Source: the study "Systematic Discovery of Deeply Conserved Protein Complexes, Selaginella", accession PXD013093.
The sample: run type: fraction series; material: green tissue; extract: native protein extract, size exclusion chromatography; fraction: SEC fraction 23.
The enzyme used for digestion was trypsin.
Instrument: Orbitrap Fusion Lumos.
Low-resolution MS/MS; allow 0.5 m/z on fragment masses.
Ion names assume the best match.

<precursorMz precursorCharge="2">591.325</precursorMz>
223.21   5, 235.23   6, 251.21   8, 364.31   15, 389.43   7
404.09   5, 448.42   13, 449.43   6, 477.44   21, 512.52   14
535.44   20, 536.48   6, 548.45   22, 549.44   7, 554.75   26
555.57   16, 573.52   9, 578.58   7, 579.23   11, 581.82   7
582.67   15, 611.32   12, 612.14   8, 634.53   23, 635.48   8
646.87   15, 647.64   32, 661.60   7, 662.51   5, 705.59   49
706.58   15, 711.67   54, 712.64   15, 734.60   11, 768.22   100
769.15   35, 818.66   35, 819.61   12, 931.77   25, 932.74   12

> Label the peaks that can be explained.
223.21  a2+
251.21  b2+
364.31  b3+
448.42  y4+
477.44  b4+
535.44  y5+
536.48  y5+ isotope
548.45  b5+
549.44  b5+ isotope
582.67  prec-H2O++
634.53  y6+
635.48  y6+ isotope
647.64  b6+
705.59  y7+
706.58  y7+ isotope
734.60  b7+
818.66  y8+
819.61  y8+ isotope
931.77  y9+
932.74  y9+ isotope

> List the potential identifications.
{"SYLIAVSTEAK": "almost certain"}

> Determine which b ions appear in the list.
b2, b3, b4, b5, b6 and b7.

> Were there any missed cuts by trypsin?
The peptide contains none.